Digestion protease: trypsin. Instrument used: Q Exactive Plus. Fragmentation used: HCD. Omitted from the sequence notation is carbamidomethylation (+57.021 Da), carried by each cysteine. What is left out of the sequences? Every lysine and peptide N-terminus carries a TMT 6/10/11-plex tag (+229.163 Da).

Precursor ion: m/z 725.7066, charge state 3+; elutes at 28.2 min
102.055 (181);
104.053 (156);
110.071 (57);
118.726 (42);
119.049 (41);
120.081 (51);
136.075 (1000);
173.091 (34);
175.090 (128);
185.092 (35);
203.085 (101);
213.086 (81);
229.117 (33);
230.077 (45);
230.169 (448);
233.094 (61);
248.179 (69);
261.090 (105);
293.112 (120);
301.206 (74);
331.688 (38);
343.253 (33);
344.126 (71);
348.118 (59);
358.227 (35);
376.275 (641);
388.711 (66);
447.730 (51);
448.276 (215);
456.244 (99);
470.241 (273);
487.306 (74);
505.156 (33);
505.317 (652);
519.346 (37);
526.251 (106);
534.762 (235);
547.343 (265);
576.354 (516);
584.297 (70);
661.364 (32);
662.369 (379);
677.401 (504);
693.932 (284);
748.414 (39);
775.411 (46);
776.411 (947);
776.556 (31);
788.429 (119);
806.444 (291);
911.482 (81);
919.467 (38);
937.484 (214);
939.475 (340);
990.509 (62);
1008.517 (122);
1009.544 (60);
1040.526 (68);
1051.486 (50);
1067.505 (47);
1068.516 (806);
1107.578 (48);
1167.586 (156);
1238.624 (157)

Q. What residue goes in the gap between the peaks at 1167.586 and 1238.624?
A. Difference 71.038, in line with alanine (A) (residue mass 71.037).

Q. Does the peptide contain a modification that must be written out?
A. No, none.

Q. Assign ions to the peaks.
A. {"imm(E)": 102.055, "imm(M)": 104.053, "imm(F)": 120.081, "imm(Y)": 136.075, "TA internal": 173.091, "AM-CO internal": 175.090, "AM internal": 203.085, "EV internal": 229.117, "DN internal": 230.077, "cleaved tag": 230.169, "ME-CO internal": 233.094, "ME internal": 261.090, "YE internal": 293.112, "b1": 301.206, "y1": 376.275, "b2": 448.276, "y2-H2O": 487.306, "y2": 505.317, "a3": 519.346, "b3": 547.343, "y3": 576.354, "b4": 662.369, "y4": 677.401, "a5": 748.414, "b5": 776.411, "y5-H2O": 788.429, "y5": 806.444, "a6": 911.482, "y6-H2O": 919.467, "y6": 937.484, "b6": 939.475, "y7-H2O": 990.509, "y7": 1008.517, "a7": 1040.526, "b7-NH3": 1051.486, "b7": 1068.516, "b8": 1167.586, "b9": 1238.624}

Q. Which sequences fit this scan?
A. AFVDNYEVAMETAEK - high

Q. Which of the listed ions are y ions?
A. y1, y2, y3, y4, y5, y6 and y7.

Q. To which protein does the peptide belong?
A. BCR activator of RhoGEF and GTPase (BCR, E1C0M5), residues 673 to 687.